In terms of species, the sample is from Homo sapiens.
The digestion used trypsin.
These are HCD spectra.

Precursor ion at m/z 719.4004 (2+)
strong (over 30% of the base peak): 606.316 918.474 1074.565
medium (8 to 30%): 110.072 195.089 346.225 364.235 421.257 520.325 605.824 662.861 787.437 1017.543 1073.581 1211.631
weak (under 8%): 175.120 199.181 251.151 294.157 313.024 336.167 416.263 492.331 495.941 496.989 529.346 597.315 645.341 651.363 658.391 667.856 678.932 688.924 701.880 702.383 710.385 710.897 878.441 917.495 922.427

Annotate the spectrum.
| m/z | ion |
|---|---|
| 175.120 | y1 |
| 416.263 | y4 |
| 529.346 | y5 |
| 658.391 | y6 |
| 787.437 | y7 |
| 918.474 | y8 |
| 1017.543 | y9 |
| 1074.565 | y10 |
| 1211.631 | y11 |
| 606.316 | y11^2+ |
| 662.861 | y12^2+ |
| 364.235 | b3 |
| 421.257 | b4 |
| 520.325 | b5 |
| 651.363 | b6 |
| 597.315 | y11-18^2+ |
| 346.225 | b3-18 |
| 199.181 | a2 |
| 492.331 | a5 |
| 195.089 | internal-HG |
| 251.151 | internal-LH |
| 294.157 | internal-HGV |
| 110.072 | H immonium |

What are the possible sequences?
LLHGVMEQ(+0.98)LGIAR [99%]

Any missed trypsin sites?
It has none.

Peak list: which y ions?
y1, y4, y5, y6, y7, y8, y9, y10, y11 and y12.